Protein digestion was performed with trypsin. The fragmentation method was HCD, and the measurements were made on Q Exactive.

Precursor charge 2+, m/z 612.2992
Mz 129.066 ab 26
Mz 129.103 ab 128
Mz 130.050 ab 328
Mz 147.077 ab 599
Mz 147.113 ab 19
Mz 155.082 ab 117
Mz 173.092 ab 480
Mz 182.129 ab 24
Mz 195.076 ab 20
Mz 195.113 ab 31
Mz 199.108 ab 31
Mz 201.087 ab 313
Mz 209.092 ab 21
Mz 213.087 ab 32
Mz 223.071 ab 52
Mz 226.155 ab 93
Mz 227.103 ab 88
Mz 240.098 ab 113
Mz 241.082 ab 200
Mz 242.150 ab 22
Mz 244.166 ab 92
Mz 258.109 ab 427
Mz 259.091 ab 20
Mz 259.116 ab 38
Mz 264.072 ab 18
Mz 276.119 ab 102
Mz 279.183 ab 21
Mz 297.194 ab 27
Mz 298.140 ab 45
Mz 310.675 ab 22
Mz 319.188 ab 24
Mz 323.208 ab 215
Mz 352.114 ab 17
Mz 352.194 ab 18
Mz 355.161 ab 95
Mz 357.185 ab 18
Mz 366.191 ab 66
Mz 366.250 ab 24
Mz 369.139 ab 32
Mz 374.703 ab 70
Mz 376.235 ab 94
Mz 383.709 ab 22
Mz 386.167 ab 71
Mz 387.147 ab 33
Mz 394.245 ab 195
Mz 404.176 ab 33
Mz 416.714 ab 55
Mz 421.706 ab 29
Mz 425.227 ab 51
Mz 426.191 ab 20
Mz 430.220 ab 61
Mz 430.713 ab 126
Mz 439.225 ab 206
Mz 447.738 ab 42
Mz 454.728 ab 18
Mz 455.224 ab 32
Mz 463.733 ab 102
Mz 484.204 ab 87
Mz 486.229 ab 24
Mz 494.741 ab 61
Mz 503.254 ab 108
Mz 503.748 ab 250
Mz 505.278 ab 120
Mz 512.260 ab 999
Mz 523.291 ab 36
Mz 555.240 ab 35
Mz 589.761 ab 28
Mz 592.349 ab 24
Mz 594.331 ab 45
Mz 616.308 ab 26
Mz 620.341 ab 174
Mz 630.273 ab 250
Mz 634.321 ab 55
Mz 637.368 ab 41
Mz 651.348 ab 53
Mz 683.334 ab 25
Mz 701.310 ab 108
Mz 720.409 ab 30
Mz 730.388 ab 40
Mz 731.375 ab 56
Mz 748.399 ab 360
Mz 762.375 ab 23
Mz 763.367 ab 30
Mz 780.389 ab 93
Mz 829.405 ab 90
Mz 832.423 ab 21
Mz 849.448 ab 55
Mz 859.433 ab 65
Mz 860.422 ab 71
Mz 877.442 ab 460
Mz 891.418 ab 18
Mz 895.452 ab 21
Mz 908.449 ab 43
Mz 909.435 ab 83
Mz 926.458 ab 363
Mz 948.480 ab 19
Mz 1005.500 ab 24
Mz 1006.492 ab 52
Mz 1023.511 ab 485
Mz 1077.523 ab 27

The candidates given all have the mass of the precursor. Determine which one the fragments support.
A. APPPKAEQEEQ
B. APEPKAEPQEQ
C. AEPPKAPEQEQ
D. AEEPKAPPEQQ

AEPPKAPEQEQ (C). The matched b and y ions number 4 for A, 13 for B, 16 for C and 7 for D.

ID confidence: 99%
Identified fragments:
* 147.08 = y1
* 276.12 = y2
* 404.18 = y3
* 630.27 = y5
* 701.31 = y6
* 829.41 = y7
* 926.46 = y8
* 463.73 = y8²⁺
* 1023.51 = y9
* 512.26 = y9²⁺
* 201.09 = b2
* 298.14 = b3
* 523.29 = b5
* 594.33 = b6
* 948.48 = b9
* 1077.52 = b10
* 129.07 = y1-H2O
* 130.05 = y1-NH3
* 258.11 = y2-H2O
* 259.09 = y2-NH3
* 386.17 = y3-H2O
* 387.15 = y3-NH3
* 908.45 = y8-H2O
* 909.44 = y8-NH3
* 454.73 = y8-H2O²⁺
* 455.22 = y8-NH3²⁺
* 1005.50 = y9-H2O
* 1006.49 = y9-NH3
* 503.25 = y9-H2O²⁺
* 503.75 = y9-NH3²⁺
* 505.28 = b5-H2O
* 173.09 = a2
* 195.11 = internal PP
* 199.11 = internal EP-CO
* 209.09 = internal EP-H2O
* 226.16 = internal PK
* 227.10 = internal EP
* 297.19 = internal PKA
* 323.21 = internal PPK
* 355.16 = internal PEQ
* 394.25 = internal PPKA
* 484.20 = internal PEQE
* 620.34 = internal PPKAPE
* 651.35 = internal PKAPEQ